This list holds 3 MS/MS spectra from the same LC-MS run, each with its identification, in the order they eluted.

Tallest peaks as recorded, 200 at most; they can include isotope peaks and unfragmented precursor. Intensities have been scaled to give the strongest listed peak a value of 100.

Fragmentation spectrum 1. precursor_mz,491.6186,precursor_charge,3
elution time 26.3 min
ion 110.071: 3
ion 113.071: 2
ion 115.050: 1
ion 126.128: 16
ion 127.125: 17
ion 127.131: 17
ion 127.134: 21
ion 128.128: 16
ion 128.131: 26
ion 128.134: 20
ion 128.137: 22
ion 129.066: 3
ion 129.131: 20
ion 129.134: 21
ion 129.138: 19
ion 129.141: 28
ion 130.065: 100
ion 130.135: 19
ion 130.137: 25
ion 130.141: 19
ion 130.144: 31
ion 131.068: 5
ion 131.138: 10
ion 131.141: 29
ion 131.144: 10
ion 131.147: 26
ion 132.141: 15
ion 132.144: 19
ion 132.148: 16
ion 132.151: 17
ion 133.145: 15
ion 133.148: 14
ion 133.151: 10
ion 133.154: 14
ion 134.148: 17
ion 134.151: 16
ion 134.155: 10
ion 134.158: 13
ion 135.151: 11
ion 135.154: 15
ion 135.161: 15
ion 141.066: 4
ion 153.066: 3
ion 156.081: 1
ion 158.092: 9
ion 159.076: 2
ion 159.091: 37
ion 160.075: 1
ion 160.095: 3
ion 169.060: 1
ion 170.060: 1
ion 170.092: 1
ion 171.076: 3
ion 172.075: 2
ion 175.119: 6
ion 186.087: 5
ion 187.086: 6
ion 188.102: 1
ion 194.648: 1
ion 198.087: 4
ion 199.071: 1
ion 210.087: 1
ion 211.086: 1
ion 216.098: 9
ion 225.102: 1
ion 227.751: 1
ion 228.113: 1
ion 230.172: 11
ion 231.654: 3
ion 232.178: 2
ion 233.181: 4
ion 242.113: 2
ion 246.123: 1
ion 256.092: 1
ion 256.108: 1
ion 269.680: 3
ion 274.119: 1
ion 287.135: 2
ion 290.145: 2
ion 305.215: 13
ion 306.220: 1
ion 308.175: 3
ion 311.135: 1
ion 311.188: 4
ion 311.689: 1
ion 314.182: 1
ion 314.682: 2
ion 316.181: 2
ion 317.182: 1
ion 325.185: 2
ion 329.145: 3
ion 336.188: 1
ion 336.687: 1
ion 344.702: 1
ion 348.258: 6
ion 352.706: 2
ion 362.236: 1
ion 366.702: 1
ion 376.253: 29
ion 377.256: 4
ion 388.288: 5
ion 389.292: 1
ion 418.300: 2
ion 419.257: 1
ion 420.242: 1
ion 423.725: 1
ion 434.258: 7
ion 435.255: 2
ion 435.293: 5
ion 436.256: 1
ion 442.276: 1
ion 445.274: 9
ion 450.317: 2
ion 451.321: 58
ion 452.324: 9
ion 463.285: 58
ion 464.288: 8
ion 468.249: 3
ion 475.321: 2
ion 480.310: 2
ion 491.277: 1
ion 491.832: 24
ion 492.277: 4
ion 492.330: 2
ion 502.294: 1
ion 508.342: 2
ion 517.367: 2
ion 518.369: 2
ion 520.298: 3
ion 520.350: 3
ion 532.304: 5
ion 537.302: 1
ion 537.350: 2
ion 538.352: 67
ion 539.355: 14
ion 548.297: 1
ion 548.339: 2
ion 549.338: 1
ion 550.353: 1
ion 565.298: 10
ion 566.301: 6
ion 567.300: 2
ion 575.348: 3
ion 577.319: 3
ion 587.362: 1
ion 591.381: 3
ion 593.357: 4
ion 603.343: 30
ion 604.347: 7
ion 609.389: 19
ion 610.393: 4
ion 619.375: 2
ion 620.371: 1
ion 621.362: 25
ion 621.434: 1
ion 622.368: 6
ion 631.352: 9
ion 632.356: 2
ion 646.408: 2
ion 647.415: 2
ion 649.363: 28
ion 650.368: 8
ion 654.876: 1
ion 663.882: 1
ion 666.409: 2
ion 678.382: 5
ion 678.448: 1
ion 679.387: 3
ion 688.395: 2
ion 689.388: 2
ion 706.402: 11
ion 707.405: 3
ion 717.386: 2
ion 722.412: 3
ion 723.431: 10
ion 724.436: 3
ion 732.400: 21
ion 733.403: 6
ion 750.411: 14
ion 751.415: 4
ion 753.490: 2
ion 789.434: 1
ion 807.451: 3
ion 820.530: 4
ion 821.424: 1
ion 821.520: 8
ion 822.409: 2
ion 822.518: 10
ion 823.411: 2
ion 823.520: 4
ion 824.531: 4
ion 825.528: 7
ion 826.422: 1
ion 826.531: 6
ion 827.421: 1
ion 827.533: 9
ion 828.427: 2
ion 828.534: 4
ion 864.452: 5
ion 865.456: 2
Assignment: [+304.2071]-ASWTNASK[+304.2071]
Probability correct: 99%
Explained intensity: 72%
Peak identities: 538.352 (y2), 463.285 (b2), 451.321 (y1), 159.091 (immonium W), 130.144 (reporter ion), 131.141 (reporter ion), 376.253 (b1), 649.363 (b3), 129.141 (reporter ion), 131.147 (reporter ion), 128.131 (reporter ion), 130.137 (reporter ion), 621.362 (a3), 128.137 (reporter ion), 129.134 (reporter ion), 732.400 (b4-H2O), 127.134 (reporter ion), 128.134 (reporter ion), 129.131 (reporter ion), 609.389 (y3), 132.144 (reporter ion), 130.141 (reporter ion), 129.138 (reporter ion), 130.135 (reporter ion), 132.151 (reporter ion), 127.125 (reporter ion), 134.148 (reporter ion), 127.131 (reporter ion), 128.128 (reporter ion), 134.151 (reporter ion), 126.128 (reporter ion), 132.148 (reporter ion), 135.161 (reporter ion), 132.141 (reporter ion), 135.154 (reporter ion), 133.145 (reporter ion), 133.148 (reporter ion), 750.411 (b4), 539.355 (y2 isotope), 133.154 (reporter ion), 134.158 (reporter ion), 305.215 (whole tag), 706.402 (y4-NH3), 135.151 (reporter ion), 131.144 (reporter ion), 133.151 (reporter ion), 134.155 (reporter ion), 723.431 (y4), 131.138 (reporter ion), 216.098 (int TN), 445.274 (b2-H2O), 631.352 (b3-H2O), 158.092 (int NA-CO), 452.324 (y1 isotope), 464.288 (b2 isotope), 650.368 (b3 isotope), 733.403 (b4-H2O isotope), 622.368 (a3 isotope), 348.258 (a1), 864.452 (b5), 435.293 (a2), 186.087 (int NA), 751.415 (b4 isotope), 610.393 (y3 isotope), 141.066 (int AS-H2O), 198.087 (int TN-H2O), 377.256 (b1 isotope), 707.405 (y4-NH3 isotope), 269.680 (y2++), 160.095 (immonium W isotope), 724.436 (y4 isotope), 807.451 (y5-NH3), 591.381 (y3-H2O), 722.412 (a4), 632.356 (b3-H2O isotope), 865.456 (b5 isotope), 159.076 (int AS), 287.135 (int TNA), 274.119 (int SW), 188.102 (int TN-CO), 246.123 (int SW-CO), 306.220 (whole tag isotope), 256.108 (int SW-H2O)

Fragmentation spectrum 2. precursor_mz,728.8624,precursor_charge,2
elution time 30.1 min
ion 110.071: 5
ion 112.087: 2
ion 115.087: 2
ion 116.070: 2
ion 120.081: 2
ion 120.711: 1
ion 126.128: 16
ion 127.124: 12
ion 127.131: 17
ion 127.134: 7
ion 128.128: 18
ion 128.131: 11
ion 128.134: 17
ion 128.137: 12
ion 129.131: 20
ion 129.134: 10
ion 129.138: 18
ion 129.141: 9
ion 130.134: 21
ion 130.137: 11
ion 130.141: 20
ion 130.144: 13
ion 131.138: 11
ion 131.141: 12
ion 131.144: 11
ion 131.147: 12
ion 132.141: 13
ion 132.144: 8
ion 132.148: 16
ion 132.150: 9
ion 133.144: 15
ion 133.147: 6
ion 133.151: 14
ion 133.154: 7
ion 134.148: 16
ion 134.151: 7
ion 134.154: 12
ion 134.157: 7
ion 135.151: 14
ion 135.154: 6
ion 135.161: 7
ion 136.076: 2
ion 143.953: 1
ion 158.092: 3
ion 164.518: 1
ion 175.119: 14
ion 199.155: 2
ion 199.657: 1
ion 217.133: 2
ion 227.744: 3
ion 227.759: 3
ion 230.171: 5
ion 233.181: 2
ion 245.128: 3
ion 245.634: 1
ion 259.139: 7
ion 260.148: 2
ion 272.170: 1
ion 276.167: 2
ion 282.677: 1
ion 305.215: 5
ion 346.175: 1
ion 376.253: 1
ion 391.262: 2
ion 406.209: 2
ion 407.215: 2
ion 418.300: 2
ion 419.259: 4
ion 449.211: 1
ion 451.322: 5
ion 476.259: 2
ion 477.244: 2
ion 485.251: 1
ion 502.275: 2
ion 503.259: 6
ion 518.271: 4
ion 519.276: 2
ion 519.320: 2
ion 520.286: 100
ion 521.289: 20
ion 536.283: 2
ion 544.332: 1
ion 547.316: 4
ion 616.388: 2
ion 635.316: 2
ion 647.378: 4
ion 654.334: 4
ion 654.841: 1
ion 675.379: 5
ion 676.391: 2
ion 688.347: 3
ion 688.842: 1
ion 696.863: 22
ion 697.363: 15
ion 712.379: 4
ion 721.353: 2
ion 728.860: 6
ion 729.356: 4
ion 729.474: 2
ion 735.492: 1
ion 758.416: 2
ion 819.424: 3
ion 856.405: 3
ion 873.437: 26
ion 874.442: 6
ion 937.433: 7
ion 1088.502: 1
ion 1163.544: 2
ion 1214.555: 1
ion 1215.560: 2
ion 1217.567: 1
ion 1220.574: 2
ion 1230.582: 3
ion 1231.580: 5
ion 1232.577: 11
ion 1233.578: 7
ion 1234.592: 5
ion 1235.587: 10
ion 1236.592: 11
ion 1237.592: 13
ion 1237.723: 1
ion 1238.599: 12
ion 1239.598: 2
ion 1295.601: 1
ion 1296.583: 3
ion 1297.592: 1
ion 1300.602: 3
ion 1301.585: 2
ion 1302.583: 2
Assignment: [+304.2071]-NQQM[+15.9949]DPFTR
Probability correct: 99%
Explained intensity: 79%
Peak identities: 520.286 (y4), 873.437 (b5-CH4SO), 696.863 (precursor-CH4SO++), 130.134 (reporter ion), 130.141 (reporter ion), 521.289 (y4 isotope), 129.131 (reporter ion), 128.128 (reporter ion), 129.138 (reporter ion), 127.131 (reporter ion), 128.134 (reporter ion), 126.128 (reporter ion), 132.148 (reporter ion), 134.148 (reporter ion), 697.363 (precursor-CH4SO++ isotope), 133.144 (reporter ion), 175.119 (y1), 133.151 (reporter ion), 135.151 (reporter ion), 132.141 (reporter ion), 130.144 (reporter ion), 127.124 (reporter ion), 128.137 (reporter ion), 134.154 (reporter ion), 131.147 (reporter ion), 131.141 (reporter ion), 131.144 (reporter ion), 131.138 (reporter ion), 128.131 (reporter ion), 130.137 (reporter ion), 129.134 (reporter ion), 132.150 (reporter ion), 129.141 (reporter ion), 132.144 (reporter ion), 133.154 (reporter ion), 134.157 (reporter ion), 259.139 (y2-NH3), 127.134 (reporter ion), 135.161 (reporter ion), 134.151 (reporter ion), 937.433 (b5), 874.442 (b5-CH4SO isotope), 503.259 (y4-NH3), 728.860 (precursor++), 133.147 (reporter ion), 135.154 (reporter ion), 675.379 (b3), 305.215 (whole tag), 729.356 (precursor++ isotope), 419.259 (b1), 547.316 (b2), 647.378 (a3), 245.128 (int PF), 158.092 (y1-NH3), 120.081 (immonium F), 276.167 (y2), 217.133 (int PF-CO), 519.320 (a2), 406.209 (y3-NH3), 758.416 (b4-CH4SO), 502.275 (y4-H2O), 635.316 (y5), 1163.544 (b7-H2O), 391.262 (a1), 112.087 (immonium R-NH3), 346.175 (int PFT)

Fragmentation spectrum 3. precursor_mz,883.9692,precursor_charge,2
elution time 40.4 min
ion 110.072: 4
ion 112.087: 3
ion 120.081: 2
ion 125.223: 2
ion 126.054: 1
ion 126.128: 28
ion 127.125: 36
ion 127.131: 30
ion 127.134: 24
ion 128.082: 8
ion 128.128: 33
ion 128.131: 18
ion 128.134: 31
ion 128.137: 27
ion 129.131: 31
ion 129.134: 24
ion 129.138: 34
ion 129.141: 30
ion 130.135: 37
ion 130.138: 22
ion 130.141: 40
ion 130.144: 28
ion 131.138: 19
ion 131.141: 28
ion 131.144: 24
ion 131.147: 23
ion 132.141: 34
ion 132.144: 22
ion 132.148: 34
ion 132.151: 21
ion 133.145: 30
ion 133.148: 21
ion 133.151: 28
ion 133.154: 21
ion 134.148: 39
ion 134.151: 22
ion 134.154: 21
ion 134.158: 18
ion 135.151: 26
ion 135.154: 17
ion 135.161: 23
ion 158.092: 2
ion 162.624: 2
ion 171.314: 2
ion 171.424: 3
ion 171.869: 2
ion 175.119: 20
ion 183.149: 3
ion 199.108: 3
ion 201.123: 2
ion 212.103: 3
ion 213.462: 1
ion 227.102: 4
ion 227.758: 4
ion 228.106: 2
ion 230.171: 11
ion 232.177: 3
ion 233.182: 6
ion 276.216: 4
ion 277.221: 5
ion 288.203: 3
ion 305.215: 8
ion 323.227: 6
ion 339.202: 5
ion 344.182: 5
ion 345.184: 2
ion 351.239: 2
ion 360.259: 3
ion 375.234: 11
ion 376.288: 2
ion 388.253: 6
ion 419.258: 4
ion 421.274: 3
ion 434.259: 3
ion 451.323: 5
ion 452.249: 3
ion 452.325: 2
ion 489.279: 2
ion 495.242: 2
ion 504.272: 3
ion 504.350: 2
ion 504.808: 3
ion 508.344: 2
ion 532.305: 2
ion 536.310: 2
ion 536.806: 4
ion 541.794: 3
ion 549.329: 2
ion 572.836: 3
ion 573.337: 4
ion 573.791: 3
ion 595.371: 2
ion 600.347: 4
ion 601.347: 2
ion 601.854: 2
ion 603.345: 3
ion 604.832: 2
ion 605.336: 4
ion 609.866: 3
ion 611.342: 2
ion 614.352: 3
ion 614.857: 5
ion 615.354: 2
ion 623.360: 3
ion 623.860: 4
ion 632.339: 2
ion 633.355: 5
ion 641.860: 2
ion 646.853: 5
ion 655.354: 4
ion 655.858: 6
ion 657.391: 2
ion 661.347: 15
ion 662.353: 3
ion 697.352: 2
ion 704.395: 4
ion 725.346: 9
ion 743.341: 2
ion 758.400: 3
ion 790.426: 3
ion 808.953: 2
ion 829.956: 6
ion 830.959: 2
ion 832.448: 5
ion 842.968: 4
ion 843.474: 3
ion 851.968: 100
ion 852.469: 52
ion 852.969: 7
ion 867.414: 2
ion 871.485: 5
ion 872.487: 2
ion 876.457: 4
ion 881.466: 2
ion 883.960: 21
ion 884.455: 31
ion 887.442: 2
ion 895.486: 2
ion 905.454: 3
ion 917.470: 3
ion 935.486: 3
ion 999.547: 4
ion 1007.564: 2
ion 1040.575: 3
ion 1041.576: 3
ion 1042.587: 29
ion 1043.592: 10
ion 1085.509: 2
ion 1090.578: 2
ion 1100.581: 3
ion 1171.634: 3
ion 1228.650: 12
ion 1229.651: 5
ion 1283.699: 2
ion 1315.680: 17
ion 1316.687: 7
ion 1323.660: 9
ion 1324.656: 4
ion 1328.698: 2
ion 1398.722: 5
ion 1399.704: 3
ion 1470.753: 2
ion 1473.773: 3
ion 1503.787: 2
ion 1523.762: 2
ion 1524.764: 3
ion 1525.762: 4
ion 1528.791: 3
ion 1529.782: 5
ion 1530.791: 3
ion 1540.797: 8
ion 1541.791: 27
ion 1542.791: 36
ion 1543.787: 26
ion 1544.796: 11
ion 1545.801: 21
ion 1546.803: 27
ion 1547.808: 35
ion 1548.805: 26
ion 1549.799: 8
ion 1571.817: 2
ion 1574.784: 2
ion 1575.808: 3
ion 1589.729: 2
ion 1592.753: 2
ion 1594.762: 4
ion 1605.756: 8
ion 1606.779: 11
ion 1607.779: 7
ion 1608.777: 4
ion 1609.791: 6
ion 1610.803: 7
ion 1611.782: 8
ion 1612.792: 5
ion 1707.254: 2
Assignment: [+304.2071]-M[+15.9949]SGEPIQTVESIR
Probability correct: 99%
Explained intensity: 66%
Peak identities: 851.968 (precursor-CH4SO++), 852.469 (precursor-CH4SO++ isotope), 130.141 (reporter ion), 134.148 (reporter ion), 130.135 (reporter ion), 127.125 (reporter ion), 129.138 (reporter ion), 132.148 (reporter ion), 132.141 (reporter ion), 128.128 (reporter ion), 128.134 (reporter ion), 129.131 (reporter ion), 133.145 (reporter ion), 129.141 (reporter ion), 127.131 (reporter ion), 1042.587 (y9), 131.141 (reporter ion), 133.151 (reporter ion), 130.144 (reporter ion), 126.128 (reporter ion), 128.137 (reporter ion), 135.151 (reporter ion), 127.134 (reporter ion), 129.134 (reporter ion), 131.144 (reporter ion), 131.147 (reporter ion), 135.161 (reporter ion), 132.144 (reporter ion), 130.138 (reporter ion), 134.151 (reporter ion), 133.148 (reporter ion), 134.154 (reporter ion), 132.151 (reporter ion), 133.154 (reporter ion), 175.119 (y1), 131.138 (reporter ion), 128.131 (reporter ion), 134.158 (reporter ion), 1315.680 (y12), 135.154 (reporter ion), 661.347 (b4-CH4SO), 1228.650 (y11), 375.234 (y3), 1043.592 (y9 isotope), 725.346 (b4), 305.215 (whole tag), 1316.687 (y12 isotope), 852.969 (precursor-CH4SO++ 2nd isotope), 1229.651 (y11 isotope), 871.485 (b6-CH4SO), 344.182 (y6-NH3++), 832.448 (y7), 999.547 (b7-CH4SO), 704.395 (y6), 935.486 (b6), 758.400 (b5-CH4SO), 603.345 (y5), 112.087 (immonium R-NH3), 452.249 (b1), 662.353 (b4-CH4SO isotope), 917.470 (b6-H2O), 504.272 (y4), 288.203 (y2), 1171.634 (y10), 158.092 (y1-NH3), 1328.698 (b10-CH4SO), 872.487 (b6-CH4SO isotope), 697.352 (a4), 532.305 (b3-CH4SO)

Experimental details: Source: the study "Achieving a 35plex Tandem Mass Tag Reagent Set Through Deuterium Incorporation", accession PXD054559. The sample originates from Homo sapiens. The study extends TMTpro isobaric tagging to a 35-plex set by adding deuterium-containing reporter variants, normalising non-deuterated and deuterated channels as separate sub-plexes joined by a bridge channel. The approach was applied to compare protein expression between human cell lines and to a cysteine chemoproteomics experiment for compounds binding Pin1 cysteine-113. Proteins were proteolysed with trypsin. The experiment used HCD for fragmentation.